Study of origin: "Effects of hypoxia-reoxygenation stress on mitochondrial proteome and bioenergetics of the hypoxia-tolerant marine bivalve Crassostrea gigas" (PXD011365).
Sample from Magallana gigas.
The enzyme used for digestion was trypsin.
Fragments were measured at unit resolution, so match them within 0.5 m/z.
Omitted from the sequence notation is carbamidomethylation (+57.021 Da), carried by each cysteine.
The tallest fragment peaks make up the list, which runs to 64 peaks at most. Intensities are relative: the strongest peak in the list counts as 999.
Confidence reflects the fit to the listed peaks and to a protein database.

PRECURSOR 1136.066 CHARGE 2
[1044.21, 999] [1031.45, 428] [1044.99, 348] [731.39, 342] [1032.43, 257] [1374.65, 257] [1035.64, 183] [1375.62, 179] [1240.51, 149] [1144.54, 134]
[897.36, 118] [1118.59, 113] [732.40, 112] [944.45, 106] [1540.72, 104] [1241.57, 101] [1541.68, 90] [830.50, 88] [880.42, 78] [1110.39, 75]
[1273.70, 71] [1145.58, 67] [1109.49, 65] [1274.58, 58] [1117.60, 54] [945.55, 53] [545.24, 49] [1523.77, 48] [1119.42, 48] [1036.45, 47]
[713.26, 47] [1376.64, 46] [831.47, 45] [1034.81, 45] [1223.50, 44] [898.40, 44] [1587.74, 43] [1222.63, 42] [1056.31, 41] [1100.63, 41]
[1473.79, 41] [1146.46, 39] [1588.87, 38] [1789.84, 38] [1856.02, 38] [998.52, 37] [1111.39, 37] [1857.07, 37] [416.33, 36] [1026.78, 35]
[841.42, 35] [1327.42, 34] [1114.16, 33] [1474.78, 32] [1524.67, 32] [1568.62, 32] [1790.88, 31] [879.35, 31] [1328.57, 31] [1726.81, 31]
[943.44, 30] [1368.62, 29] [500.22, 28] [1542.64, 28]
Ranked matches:
#1 ALPEASDNVTEISNVWEGLAR [high]
Modified residues: none
Formula: C98H155N27O35
Share of listed intensity explained: 78%
Measured neutral mass: 2270.117 Da
Order taken from the database: P3-A5, S6-D7, G18-R21
Peak identities: 416.33 (y4+) | 545.24 (y5+) | 713.26 (y6-H2O+) | 731.39 (y6+) | 732.40 (y6+ iso1) | 830.50 (y7+) | 831.47 (y7+ iso1) | 879.35 (b9-H2O+) | 880.42 (b9-NH3+) | 897.36 (b9+) | 898.40 (b9+ iso1) | 944.45 (y8+) | 945.55 (y8+ iso1) | 998.52 (b10+) | 1031.45 (y9+) | 1032.43 (y9+ iso1) | 1044.21 (y19++) | 1100.63 (y20++) | 1109.49 (b11-H2O+) | 1110.39 (b11-NH3+) | 1111.39 (b11-NH3+ iso1) | 1144.54 (y10+) | 1145.58 (y10+ iso1) | 1222.63 (b12-H2O+) | 1223.50 (b12-NH3+) | 1240.51 (b12+) | 1241.57 (b12+ iso1) | 1273.70 (y11+) | 1274.58 (y11+ iso1) | 1374.65 (y12+) | 1375.62 (y12+ iso1) | 1473.79 (y13+) | 1474.78 (y13+ iso1) | 1523.77 (b15-NH3+) | 1524.67 (b15-NH3+ iso1) | 1540.72 (b15+) | 1541.68 (b15+ iso1) | 1587.74 (y14+) | 1588.87 (y14+ iso1) | 1726.81 (b16+) | 1789.84 (y16+) | 1790.88 (y16+ iso1)